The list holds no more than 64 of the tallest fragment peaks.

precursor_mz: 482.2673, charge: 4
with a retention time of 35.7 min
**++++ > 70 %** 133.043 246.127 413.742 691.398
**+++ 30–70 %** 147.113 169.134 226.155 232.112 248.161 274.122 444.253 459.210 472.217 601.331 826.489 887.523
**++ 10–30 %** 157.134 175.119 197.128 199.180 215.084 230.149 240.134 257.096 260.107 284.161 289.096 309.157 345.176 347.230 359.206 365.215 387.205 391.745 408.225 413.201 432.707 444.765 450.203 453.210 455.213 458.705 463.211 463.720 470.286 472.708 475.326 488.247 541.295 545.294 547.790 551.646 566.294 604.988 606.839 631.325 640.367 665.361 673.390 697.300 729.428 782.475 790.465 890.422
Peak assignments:
imm(C(cam)): 133.043
y1: 147.113
y2-18: 230.149
a2: 246.127
y2: 248.161
b2: 274.122
internal-PVS: 284.161
internal-SEK: 345.176
y3: 347.230
internal-PVSE: 413.201
internal-HEK(+58.01): 453.210
y4: 475.326
internal-PVSEK: 541.295
y14^3: 551.646
internal-LHEK(+58.01): 566.294
y15^3: 604.988
internal-PVSEKV: 640.367
y6-18: 673.390
y6: 691.398
y7: 790.465
y8: 887.523
Best candidate: LC(+57.02)VLHEK(+58.01)TPVSEKVTK
Certainty: 65%

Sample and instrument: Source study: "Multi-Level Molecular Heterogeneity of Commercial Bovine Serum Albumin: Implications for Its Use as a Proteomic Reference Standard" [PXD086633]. Sample source (organism): Bos taurus. Proteolytic enzyme: trypsin. The instrument in this experiment was Q Exactive; ions were fragmented by HCD.